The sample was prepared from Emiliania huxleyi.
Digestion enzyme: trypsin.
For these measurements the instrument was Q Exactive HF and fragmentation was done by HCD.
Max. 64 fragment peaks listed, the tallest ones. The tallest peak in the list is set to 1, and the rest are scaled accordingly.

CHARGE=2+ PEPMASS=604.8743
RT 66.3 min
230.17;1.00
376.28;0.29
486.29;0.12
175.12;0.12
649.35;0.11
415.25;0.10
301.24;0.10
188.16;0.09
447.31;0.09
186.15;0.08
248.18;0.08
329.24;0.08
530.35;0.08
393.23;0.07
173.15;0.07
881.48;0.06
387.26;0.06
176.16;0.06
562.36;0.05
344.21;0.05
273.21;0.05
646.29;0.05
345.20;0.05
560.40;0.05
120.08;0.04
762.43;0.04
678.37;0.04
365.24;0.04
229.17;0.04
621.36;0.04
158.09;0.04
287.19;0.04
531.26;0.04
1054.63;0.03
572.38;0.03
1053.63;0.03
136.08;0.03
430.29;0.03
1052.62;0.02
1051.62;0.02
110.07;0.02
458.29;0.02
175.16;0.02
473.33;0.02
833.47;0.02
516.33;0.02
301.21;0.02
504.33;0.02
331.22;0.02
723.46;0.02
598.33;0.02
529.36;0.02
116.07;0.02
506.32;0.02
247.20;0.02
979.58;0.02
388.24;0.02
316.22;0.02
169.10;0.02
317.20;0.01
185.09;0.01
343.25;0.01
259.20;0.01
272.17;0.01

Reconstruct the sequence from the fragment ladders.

Charge 2+ and m/z 604.8743 put the neutral mass of the precursor at 1207.734 Da.

y series, C-terminal end first, starting from the mass of water plus a proton (19.018):
y1 376.28: +357.26 = K(+229.16)
y2 447.31: +71.03 = A
y3 560.40: +113.09 = L/I
y4 723.46: +163.06 = Y
Gap between the last y ion and the whole peptide (MH+): 485.28 = perhaps Q + Q, after taking off the terminal +229.16

b series from the N-terminal end, starting value H+ (1.007):
b1 287.19: +286.18 = G with the terminal +229.16
b2 344.21: +57.02 = G
b3 415.25: +71.04 = A
b4 486.29: +71.04 = A
b5 649.35: +163.06 = Y
b6 762.43: +113.08 = L/I
b7 833.47: +71.04 = A
Mass difference, last b ion to MH+ minus H2O: 357.26 = K(+229.16)

The peptide that matches is [TMT6plex]-GGAAYLAK[TMT6plex], with a calculated mass of 1207.733 Da. The steps do not tell L from I, so the letters chosen there are not shown by the ladders.

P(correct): 99%
Annotation: 136.08 -> Y immonium, 230.17 -> whole tag, 259.20 -> a1, 287.19 -> b1, 316.22 -> a2, 344.21 -> b2, 376.28 -> y1, 387.26 -> a3, 415.25 -> b3, 430.29 -> y2-NH3, 447.31 -> y2, 458.29 -> a4, 486.29 -> b4, 560.40 -> y3, 621.36 -> a5, 649.35 -> b5, 723.46 -> y4, 762.43 -> b6, 833.47 -> b7